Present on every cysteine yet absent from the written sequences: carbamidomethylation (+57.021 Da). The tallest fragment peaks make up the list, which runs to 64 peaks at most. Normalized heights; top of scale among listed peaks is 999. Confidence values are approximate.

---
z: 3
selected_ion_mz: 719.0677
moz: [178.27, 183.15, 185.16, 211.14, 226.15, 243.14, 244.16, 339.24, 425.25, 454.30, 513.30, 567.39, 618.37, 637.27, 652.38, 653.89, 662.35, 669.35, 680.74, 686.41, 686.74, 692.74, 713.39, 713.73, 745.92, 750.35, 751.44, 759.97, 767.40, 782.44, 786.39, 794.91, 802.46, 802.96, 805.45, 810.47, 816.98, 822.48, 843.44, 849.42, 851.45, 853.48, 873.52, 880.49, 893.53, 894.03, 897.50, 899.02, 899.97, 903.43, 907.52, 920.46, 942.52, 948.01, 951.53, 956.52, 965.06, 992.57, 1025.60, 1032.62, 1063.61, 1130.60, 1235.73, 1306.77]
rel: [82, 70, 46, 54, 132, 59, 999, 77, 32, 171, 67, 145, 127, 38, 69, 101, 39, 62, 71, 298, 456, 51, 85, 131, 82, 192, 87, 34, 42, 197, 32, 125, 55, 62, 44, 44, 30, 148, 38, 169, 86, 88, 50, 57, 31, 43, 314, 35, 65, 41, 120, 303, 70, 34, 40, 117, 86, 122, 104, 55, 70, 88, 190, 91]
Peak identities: 244.16 = y2 +PK; 454.30 = y4 +PI; 567.39 = y5 +I; 810.47 = y7 +QD; 897.50 = y8 +S; 1025.60 = y9 +K; 513.30 = y9++; 1235.73 = y11 +PL; 618.37 = y11++; 1306.77 = y12 +A; 653.89 = y12++; 759.97 = y14++ +IV; 816.98 = y15++ +N; 873.52 = y16++ +L; 243.14 = b2 +KN; 637.27 = b5 +S[Phospho]LN; 750.35 = b6 +I; 849.42 = b7 +V; 920.46 = b8 +A; 1130.60 = b10 +PL; 794.91 = b14++; 851.45 = b15++ +I; 899.97 = b16++ +P; 956.52 = b17++ +I; 226.15 = y2-H2O; 339.24 = y3-H2O; 965.06 = y18-H3PO4++; 425.25 = b4-H3PO4; 652.38 = b6-H3PO4; 751.44 = b7-H3PO4; 822.48 = b8-H3PO4; 903.43 = b8-NH3; 1032.62 = b10-H3PO4; 745.92 = b14-H3PO4++; 786.39 = b14-NH3++; 802.46 = b15-H3PO4++; 907.52 = b17-H3PO4++; 948.01 = b17-NH3++; 686.41 = precursor-H3PO4+++; 713.39 = precursor-NH3+++; 183.15 = internal-PL-CO; 211.14 = internal-PL; 669.35 = internal-PLKSQD; 686.74 = precursor-H3PO4+++ isotope; 713.73 = precursor-NH3+++ isotope; 802.96 = b15-H3PO4++ isotope
Top hit: KNS[Phospho]LNIVAPLKSQDIPIPK
Certainty: near certain, 99%
Elemental formula: C94H164N25O30P
Intensity explained: 84%
Precursor neutral mass: 2154.181 Da
Order not fixed by the main ion series: K1-N2, P9-L10, Q13-D14, P18-K19

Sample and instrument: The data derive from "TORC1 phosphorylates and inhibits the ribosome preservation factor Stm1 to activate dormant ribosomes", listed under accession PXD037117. The study's record names Saccharomyces cerevisiae and Homo sapiens. Sample details: extract: phosphopeptides (Fe(III)-IMAC enrichment). Spectra from Orbitrap Fusion Lumos.